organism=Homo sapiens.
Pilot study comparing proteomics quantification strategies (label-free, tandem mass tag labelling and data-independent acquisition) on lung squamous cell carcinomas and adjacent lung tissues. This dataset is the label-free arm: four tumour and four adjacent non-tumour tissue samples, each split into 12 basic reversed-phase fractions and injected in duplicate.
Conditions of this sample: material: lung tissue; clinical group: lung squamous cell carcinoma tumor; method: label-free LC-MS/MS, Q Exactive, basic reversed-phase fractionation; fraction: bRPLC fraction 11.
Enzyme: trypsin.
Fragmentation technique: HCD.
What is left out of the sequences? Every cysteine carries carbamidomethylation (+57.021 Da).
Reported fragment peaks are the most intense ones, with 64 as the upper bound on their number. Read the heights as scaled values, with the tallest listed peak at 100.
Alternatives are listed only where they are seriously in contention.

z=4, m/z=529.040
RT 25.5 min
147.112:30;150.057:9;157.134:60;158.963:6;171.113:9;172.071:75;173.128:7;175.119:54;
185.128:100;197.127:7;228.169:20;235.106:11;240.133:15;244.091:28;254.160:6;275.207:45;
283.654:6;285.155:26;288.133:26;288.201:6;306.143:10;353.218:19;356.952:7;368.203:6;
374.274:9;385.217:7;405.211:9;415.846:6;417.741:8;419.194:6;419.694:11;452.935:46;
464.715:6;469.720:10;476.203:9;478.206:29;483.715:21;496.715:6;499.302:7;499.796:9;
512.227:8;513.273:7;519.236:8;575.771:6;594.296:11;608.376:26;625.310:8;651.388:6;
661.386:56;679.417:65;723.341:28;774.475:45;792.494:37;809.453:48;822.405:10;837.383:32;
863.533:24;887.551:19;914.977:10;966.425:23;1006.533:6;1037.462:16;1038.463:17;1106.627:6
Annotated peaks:
ion	m/z
y1	147.112
y2	275.207
y3	374.274
y5	608.376
y6	679.417
y7	792.494
y8	863.533
y10	1106.627
y16^2	914.977
b2	185.128
b6	651.388
b9	1006.533
b11^2	625.310
y7-18	774.475
a2	157.134
internal-ASF-18	288.133
internal-ASF	306.143
internal-PRN	368.203
internal-ASFV	405.211
internal-PRNPE	594.296
internal-PRNPEE	723.341
Proposed peptides:
  IAVPRNPEENEAIASFVKK with an M+1 precursor	high
PTMs: none
Explained intensity: 43%
Backbone bonds with an ion: 11 of 18
Measured neutral mass: 2112.131 Da (M+1 peak)
Order not fixed by the main ion series: I1-A2, P4-N6, P7-E9, N10-E11, S15-F16